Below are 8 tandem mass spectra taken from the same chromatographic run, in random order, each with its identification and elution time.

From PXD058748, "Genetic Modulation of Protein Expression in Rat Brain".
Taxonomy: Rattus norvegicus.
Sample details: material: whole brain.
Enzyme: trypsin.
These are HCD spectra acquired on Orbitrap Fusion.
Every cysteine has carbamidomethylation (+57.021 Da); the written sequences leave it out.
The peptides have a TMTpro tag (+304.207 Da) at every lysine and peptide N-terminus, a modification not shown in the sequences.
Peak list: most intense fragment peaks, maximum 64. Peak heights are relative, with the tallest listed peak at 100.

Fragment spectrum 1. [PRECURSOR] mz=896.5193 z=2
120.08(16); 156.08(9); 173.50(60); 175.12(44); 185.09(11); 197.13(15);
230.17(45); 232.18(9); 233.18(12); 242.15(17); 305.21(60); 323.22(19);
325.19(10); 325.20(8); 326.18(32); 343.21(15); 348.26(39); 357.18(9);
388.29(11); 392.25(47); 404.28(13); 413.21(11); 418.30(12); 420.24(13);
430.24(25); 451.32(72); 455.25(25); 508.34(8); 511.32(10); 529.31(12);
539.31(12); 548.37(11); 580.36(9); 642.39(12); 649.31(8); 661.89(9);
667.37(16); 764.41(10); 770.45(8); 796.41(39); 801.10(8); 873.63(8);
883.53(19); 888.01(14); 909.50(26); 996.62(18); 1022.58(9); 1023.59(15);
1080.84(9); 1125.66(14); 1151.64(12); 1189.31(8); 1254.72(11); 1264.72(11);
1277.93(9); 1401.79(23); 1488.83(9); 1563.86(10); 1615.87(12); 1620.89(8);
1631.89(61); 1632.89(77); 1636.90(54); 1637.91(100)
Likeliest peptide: SFQEILQIVSPAR [99%]
Peaks accounted for:
120.08(16) (imm F); 156.08(9) (?); 173.50(60) (?); 175.12(44) (y1); 185.09(11) (?); 197.13(15) (?);
230.17(45) (?); 232.18(9) (?); 233.18(12) (?); 242.15(17) (?); 305.21(60) (intact tag); 323.22(19) (?);
325.19(10) (?); 325.20(8) (y3-H2O); 326.18(32) (y3-NH3); 343.21(15) (y3); 348.26(39) (?); 357.18(9) (?);
388.29(11) (?); 392.25(47) (b1); 404.28(13) (?); 413.21(11) (y4-NH3); 418.30(12) (?); 420.24(13) (?);
430.24(25) (y4); 451.32(72) (?); 455.25(25) (?); 508.34(8) (?); 511.32(10) (a2); 529.31(12) (y5);
539.31(12) (b2); 548.37(11) (?); 580.36(9) (?); 642.39(12) (y6); 649.31(8) (?); 661.89(9) (?);
667.37(16) (b3); 764.41(10) (?); 770.45(8) (y7); 796.41(39) (b4); 801.10(8) (?); 873.63(8) (?);
883.53(19) (y8); 888.01(14) (parent-NH3++); 909.50(26) (b5); 996.62(18) (y9); 1022.58(9) (b6); 1023.59(15) (?);
1080.84(9) (?); 1125.66(14) (y10); 1151.64(12) (?); 1189.31(8) (?); 1254.72(11) (?); 1264.72(11) (?);
1277.93(9) (?); 1401.79(23) (?); 1488.83(9) (?); 1563.86(10) (?); 1615.87(12) (?); 1620.89(8) (?);
1631.89(61) (?); 1632.89(77) (?); 1636.90(54) (?); 1637.91(100) (?)
Elution time: 98.5 minutes

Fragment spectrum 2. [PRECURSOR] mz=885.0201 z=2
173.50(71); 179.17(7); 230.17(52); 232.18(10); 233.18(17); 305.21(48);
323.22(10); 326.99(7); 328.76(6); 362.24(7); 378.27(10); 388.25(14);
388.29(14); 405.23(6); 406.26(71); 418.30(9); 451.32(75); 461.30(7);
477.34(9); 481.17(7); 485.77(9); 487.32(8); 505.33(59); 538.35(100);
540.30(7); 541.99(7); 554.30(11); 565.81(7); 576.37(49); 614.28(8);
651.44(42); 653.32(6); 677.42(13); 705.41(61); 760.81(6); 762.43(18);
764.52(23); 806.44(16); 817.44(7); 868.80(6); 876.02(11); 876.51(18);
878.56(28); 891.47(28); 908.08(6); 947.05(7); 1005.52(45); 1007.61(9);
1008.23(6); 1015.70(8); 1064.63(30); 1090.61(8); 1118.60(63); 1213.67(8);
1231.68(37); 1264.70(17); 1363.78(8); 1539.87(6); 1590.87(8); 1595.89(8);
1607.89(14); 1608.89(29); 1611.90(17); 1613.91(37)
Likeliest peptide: TVAEGENLLSK [99%]
Peaks accounted for:
173.50(71) (?); 179.17(7) (?); 230.17(52) (?); 232.18(10) (?); 233.18(17) (?); 305.21(48) (intact tag);
323.22(10) (?); 326.99(7) (?); 328.76(6) (?); 362.24(7) (?); 378.27(10) (a1); 388.25(14) (?);
388.29(14) (?); 405.23(6) (?); 406.26(71) (b1); 418.30(9) (?); 451.32(75) (y1); 461.30(7) (?);
477.34(9) (a2); 481.17(7) (?); 485.77(9) (?); 487.32(8) (b2-H2O); 505.33(59) (b2); 538.35(100) (y2);
540.30(7) (?); 541.99(7) (?); 554.30(11) (?); 565.81(7) (?); 576.37(49) (b3); 614.28(8) (?);
651.44(42) (y3); 653.32(6) (?); 677.42(13) (a4); 705.41(61) (b4); 760.81(6) (?); 762.43(18) (b5);
764.52(23) (y4); 806.44(16) (?); 817.44(7) (?); 868.80(6) (?); 876.02(11) (parent-H2O++); 876.51(18) (parent-NH3++);
878.56(28) (y5); 891.47(28) (b6); 908.08(6) (?); 947.05(7) (?); 1005.52(45) (b7); 1007.61(9) (y6);
1008.23(6) (?); 1015.70(8) (?); 1064.63(30) (y7); 1090.61(8) (a8); 1118.60(63) (b8); 1213.67(8) (b9-H2O);
1231.68(37) (b9); 1264.70(17) (y9); 1363.78(8) (y10); 1539.87(6) (?); 1590.87(8) (?); 1595.89(8) (?);
1607.89(14) (?); 1608.89(29) (?); 1611.90(17) (?); 1613.91(37) (?)
Elution time: 65.5 minutes

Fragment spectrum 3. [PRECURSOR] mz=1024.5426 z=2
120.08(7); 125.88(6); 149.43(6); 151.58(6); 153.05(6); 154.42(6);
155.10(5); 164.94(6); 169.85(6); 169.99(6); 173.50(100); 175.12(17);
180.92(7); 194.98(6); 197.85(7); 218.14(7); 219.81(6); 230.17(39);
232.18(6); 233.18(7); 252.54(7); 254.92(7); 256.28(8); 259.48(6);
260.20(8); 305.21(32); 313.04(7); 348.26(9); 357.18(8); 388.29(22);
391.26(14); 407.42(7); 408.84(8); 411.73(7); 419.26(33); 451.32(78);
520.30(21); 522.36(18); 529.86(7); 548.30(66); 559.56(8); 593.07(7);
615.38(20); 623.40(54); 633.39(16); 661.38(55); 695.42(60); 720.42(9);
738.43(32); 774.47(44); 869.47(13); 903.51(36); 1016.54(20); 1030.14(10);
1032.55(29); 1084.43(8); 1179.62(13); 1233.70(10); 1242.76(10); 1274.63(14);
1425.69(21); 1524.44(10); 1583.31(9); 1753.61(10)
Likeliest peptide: NELLEEFMDTAK [99%]
Peaks accounted for:
120.08(7) (imm F); 125.88(6) (?); 149.43(6) (?); 151.58(6) (?); 153.05(6) (?); 154.42(6) (?);
155.10(5) (?); 164.94(6) (?); 169.85(6) (?); 169.99(6) (?); 173.50(100) (?); 175.12(17) (?);
180.92(7) (?); 194.98(6) (?); 197.85(7) (?); 218.14(7) (?); 219.81(6) (?); 230.17(39) (?);
232.18(6) (?); 233.18(7) (?); 252.54(7) (?); 254.92(7) (?); 256.28(8) (?); 259.48(6) (?);
260.20(8) (?); 305.21(32) (intact tag); 313.04(7) (?); 348.26(9) (?); 357.18(8) (?); 388.29(22) (?);
391.26(14) (a1); 407.42(7) (?); 408.84(8) (?); 411.73(7) (?); 419.26(33) (b1); 451.32(78) (y1);
520.30(21) (a2); 522.36(18) (y2); 529.86(7) (?); 548.30(66) (b2); 559.56(8) (?); 593.07(7) (?);
615.38(20) (?); 623.40(54) (y3); 633.39(16) (a3); 661.38(55) (b3); 695.42(60) (?); 720.42(9) (y4-H2O);
738.43(32) (y4); 774.47(44) (b4); 869.47(13) (y5); 903.51(36) (b5); 1016.54(20) (y6); 1030.14(10) (?);
1032.55(29) (b6); 1084.43(8) (?); 1179.62(13) (b7); 1233.70(10) (?); 1242.76(10) (?); 1274.63(14) (y8);
1425.69(21) (b9); 1524.44(10) (?); 1583.31(9) (?); 1753.61(10) (?)
Elution time: 97.2 minutes

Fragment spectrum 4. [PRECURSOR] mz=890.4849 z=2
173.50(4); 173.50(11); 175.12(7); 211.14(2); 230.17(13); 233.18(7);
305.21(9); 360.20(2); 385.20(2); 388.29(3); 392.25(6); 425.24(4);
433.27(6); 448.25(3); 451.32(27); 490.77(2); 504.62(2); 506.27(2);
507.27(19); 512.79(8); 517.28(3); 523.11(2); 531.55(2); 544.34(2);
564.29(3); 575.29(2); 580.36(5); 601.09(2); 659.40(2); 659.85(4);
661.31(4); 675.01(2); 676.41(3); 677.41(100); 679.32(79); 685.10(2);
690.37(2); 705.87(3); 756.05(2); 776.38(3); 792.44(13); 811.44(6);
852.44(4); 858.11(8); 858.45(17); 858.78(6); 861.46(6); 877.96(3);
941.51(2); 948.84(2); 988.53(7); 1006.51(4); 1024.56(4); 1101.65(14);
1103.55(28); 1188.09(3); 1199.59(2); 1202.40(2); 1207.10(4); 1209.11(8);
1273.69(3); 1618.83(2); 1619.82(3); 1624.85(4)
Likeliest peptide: SDGDPIVDPEK [99%]
Peaks accounted for:
173.50(4) (?); 173.50(11) (?); 175.12(7) (?); 211.14(2) (internal-PI); 230.17(13) (?); 233.18(7) (?);
305.21(9) (intact tag); 360.20(2) (?); 385.20(2) (?); 388.29(3) (?); 392.25(6) (b1); 425.24(4) (internal-DPIV);
433.27(6) (?); 448.25(3) (?); 451.32(27) (y1); 490.77(2) (?); 504.62(2) (?); 506.27(2) (?);
507.27(19) (b2); 512.79(8) (?); 517.28(3) (?); 523.11(2) (?); 531.55(2) (?); 544.34(2) (?);
564.29(3) (b3); 575.29(2) (?); 580.36(5) (y2); 601.09(2) (?); 659.40(2) (y3-H2O); 659.85(4) (?);
661.31(4) (b4-H2O); 675.01(2) (?); 676.41(3) (?); 677.41(100) (y3); 679.32(79) (b4); 685.10(2) (?);
690.37(2) (?); 705.87(3) (?); 756.05(2) (?); 776.38(3) (b5); 792.44(13) (y4); 811.44(6) (?);
852.44(4) (?); 858.11(8) (?); 858.45(17) (?); 858.78(6) (?); 861.46(6) (?); 877.96(3) (?);
941.51(2) (?); 948.84(2) (?); 988.53(7) (b7); 1006.51(4) (?); 1024.56(4) (?); 1101.65(14) (y7);
1103.55(28) (b8); 1188.09(3) (?); 1199.59(2) (?); 1202.40(2) (?); 1207.10(4) (?); 1209.11(8) (?);
1273.69(3) (y9); 1618.83(2) (?); 1619.82(3) (?); 1624.85(4) (?)
Elution time: 45.1 minutes

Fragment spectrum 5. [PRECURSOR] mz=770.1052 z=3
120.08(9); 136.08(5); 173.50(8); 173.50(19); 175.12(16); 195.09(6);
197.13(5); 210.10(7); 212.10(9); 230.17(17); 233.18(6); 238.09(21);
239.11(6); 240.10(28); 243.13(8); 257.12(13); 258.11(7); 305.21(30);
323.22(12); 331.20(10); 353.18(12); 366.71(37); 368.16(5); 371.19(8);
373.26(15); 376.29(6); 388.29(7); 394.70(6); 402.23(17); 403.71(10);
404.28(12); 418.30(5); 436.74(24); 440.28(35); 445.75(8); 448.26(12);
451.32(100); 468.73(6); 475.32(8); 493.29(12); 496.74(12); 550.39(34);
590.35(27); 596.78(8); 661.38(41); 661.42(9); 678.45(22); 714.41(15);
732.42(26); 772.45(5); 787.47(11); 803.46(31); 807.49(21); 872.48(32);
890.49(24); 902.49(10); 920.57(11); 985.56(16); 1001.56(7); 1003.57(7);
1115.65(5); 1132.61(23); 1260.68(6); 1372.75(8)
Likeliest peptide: VADAAASLEQQLEQVK [99%]
Peaks accounted for:
120.08(9) (?); 136.08(5) (?); 173.50(8) (?); 173.50(19) (?); 175.12(16) (?); 195.09(6) (?);
197.13(5) (?); 210.10(7) (?); 212.10(9) (?); 230.17(17) (?); 233.18(6) (?); 238.09(21) (?);
239.11(6) (?); 240.10(28) (internal-EQ-H2O); 243.13(8) (internal-LE); 257.12(13) (internal-QQ); 258.11(7) (internal-EQ); 305.21(30) (intact tag);
323.22(12) (?); 331.20(10) (?); 353.18(12) (internal-LEQ-H2O); 366.71(37) (?); 368.16(5) (?); 371.19(8) (internal-LEQ);
373.26(15) (?); 376.29(6) (a1); 388.29(7) (?); 394.70(6) (?); 402.23(17) (?); 403.71(10) (?);
404.28(12) (b1); 418.30(5) (?); 436.74(24) (?); 440.28(35) (?); 445.75(8) (?); 448.26(12) (?);
451.32(100) (y1); 468.73(6) (?); 475.32(8) (b2); 493.29(12) (?); 496.74(12) (?); 550.39(34) (y2);
590.35(27) (b3); 596.78(8) (?); 661.38(41) (b4); 661.42(9) (y3-NH3); 678.45(22) (y3); 714.41(15) (b5-H2O);
732.42(26) (b5); 772.45(5) (?); 787.47(11) (?); 803.46(31) (b6); 807.49(21) (y4); 872.48(32) (b7-H2O);
890.49(24) (b7); 902.49(10) (?); 920.57(11) (y5); 985.56(16) (b8-H2O); 1001.56(7) (?); 1003.57(7) (b8);
1115.65(5) (?); 1132.61(23) (b9); 1260.68(6) (b10); 1372.75(8) (?)
Elution time: 95.3 minutes

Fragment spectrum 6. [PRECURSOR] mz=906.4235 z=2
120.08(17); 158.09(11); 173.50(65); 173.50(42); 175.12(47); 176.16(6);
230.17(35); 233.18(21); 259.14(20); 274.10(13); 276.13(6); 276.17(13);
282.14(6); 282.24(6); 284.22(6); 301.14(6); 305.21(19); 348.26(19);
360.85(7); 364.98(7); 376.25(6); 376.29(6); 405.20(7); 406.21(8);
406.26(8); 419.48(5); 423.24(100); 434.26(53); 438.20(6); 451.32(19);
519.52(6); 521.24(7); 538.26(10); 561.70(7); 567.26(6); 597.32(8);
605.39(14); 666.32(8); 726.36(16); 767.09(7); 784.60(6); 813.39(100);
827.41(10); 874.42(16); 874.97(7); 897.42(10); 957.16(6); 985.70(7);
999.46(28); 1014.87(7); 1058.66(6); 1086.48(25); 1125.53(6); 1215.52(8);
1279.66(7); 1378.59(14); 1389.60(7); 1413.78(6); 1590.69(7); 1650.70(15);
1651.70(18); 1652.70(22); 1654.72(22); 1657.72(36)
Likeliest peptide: EYETGDFQDFTR [99%]
Peaks accounted for:
120.08(17) (imm F); 158.09(11) (y1-NH3); 173.50(65) (?); 173.50(42) (?); 175.12(47) (y1); 176.16(6) (?);
230.17(35) (?); 233.18(21) (?); 259.14(20) (y2-NH3); 274.10(13) (internal-TGD); 276.13(6) (internal-FQ); 276.17(13) (y2);
282.14(6) (?); 282.24(6) (?); 284.22(6) (?); 301.14(6) (?); 305.21(19) (intact tag); 348.26(19) (?);
360.85(7) (?); 364.98(7) (?); 376.25(6) (?); 376.29(6) (?); 405.20(7) (?); 406.21(8) (y3-NH3);
406.26(8) (a1); 419.48(5) (?); 423.24(100) (y3); 434.26(53) (b1); 438.20(6) (?); 451.32(19) (?);
519.52(6) (?); 521.24(7) (y4-NH3); 538.26(10) (y4); 561.70(7) (?); 567.26(6) (?); 597.32(8) (b2);
605.39(14) (?); 666.32(8) (y5); 726.36(16) (b3); 767.09(7) (?); 784.60(6) (?); 813.39(100) (y6);
827.41(10) (b4); 874.42(16) (?); 874.97(7) (?); 897.42(10) (parent-H2O++); 957.16(6) (?); 985.70(7) (?);
999.46(28) (b6); 1014.87(7) (?); 1058.66(6) (?); 1086.48(25) (y9); 1125.53(6) (?); 1215.52(8) (y10);
1279.66(7) (?); 1378.59(14) (y11); 1389.60(7) (b9); 1413.78(6) (?); 1590.69(7) (?); 1650.70(15) (?);
1651.70(18) (?); 1652.70(22) (?); 1654.72(22) (?); 1657.72(36) (?)
Elution time: 58.1 minutes

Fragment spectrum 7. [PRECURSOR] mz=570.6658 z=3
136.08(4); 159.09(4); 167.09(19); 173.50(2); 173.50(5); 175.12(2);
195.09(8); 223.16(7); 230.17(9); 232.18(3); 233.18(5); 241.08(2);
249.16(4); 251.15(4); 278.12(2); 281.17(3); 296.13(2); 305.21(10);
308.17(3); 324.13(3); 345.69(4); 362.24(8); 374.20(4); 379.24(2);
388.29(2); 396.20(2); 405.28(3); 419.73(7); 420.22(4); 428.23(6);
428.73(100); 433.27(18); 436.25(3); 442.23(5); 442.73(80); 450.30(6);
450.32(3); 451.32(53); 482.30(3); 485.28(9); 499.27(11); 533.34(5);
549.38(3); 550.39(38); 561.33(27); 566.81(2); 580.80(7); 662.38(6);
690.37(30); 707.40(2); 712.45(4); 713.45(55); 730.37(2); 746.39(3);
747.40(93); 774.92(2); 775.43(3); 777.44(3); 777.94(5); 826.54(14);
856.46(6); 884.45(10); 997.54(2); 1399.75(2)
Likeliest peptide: GAQEGHIYVK [99%]
Peaks accounted for:
136.08(4) (imm Y); 159.09(4) (?); 167.09(19) (internal-GH-CO); 173.50(2) (?); 173.50(5) (?); 175.12(2) (?);
195.09(8) (internal-GH); 223.16(7) (internal-HI-CO); 230.17(9) (?); 232.18(3) (?); 233.18(5) (?); 241.08(2) (?);
249.16(4) (?); 251.15(4) (internal-HI); 278.12(2) (?); 281.17(3) (?); 296.13(2) (?); 305.21(10) (intact tag);
308.17(3) (internal-GHI); 324.13(3) (internal-EGH); 345.69(4) (?); 362.24(8) (b1); 374.20(4) (?); 379.24(2) (?);
388.29(2) (?); 396.20(2) (?); 405.28(3) (a2); 419.73(7) (?); 420.22(4) (?); 428.23(6) (?);
428.73(100) (?); 433.27(18) (b2); 436.25(3) (?); 442.23(5) (?); 442.73(80) (b6++); 450.30(6) (?);
450.32(3) (?); 451.32(53) (y1); 482.30(3) (y5++); 485.28(9) (?); 499.27(11) (b7++); 533.34(5) (a3);
549.38(3) (?); 550.39(38) (y2); 561.33(27) (b3); 566.81(2) (?); 580.80(7) (b8++); 662.38(6) (a4);
690.37(30) (b4); 707.40(2) (?); 712.45(4) (?); 713.45(55) (y3); 730.37(2) (b5-NH3); 746.39(3) (?);
747.40(93) (b5); 774.92(2) (?); 775.43(3) (?); 777.44(3) (?); 777.94(5) (?); 826.54(14) (y4);
856.46(6) (a6); 884.45(10) (b6); 997.54(2) (b7); 1399.75(2) (?)
Elution time: 34.4 minutes

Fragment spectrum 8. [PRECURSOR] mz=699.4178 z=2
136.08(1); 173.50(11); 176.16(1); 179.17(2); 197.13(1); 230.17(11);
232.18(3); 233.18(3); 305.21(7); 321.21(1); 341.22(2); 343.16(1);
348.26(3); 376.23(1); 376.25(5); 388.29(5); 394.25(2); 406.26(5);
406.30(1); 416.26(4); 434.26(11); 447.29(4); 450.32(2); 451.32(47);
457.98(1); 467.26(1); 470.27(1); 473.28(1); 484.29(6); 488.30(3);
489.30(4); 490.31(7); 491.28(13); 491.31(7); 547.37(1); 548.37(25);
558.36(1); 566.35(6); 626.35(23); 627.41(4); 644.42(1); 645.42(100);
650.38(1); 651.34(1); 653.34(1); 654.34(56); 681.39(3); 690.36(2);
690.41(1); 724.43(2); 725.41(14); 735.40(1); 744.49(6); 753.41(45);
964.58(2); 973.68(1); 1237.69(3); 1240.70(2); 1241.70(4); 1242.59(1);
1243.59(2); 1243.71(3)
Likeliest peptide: EGYVPPK [98%]
Peaks accounted for:
136.08(1) (imm Y); 173.50(11) (?); 176.16(1) (?); 179.17(2) (?); 197.13(1) (internal-VP); 230.17(11) (?);
232.18(3) (?); 233.18(3) (?); 305.21(7) (intact tag); 321.21(1) (?); 341.22(2) (?); 343.16(1) (?);
348.26(3) (?); 376.23(1) (?); 376.25(5) (?); 388.29(5) (?); 394.25(2) (?); 406.26(5) (a1);
406.30(1) (?); 416.26(4) (?); 434.26(11) (b1); 447.29(4) (?); 450.32(2) (?); 451.32(47) (y1);
457.98(1) (?); 467.26(1) (?); 470.27(1) (?); 473.28(1) (?); 484.29(6) (?); 488.30(3) (?);
489.30(4) (?); 490.31(7) (?); 491.28(13) (b2); 491.31(7) (?); 547.37(1) (?); 548.37(25) (y2);
558.36(1) (?); 566.35(6) (?); 626.35(23) (a3); 627.41(4) (y3-H2O); 644.42(1) (?); 645.42(100) (y3);
650.38(1) (?); 651.34(1) (?); 653.34(1) (?); 654.34(56) (b3); 681.39(3) (?); 690.36(2) (?);
690.41(1) (parent-H2O++); 724.43(2) (?); 725.41(14) (a4); 735.40(1) (b4-H2O); 744.49(6) (y4); 753.41(45) (b4);
964.58(2) (y6); 973.68(1) (?); 1237.69(3) (?); 1240.70(2) (?); 1241.70(4) (?); 1242.59(1) (?);
1243.59(2) (?); 1243.71(3) (?)
Elution time: 36.8 minutes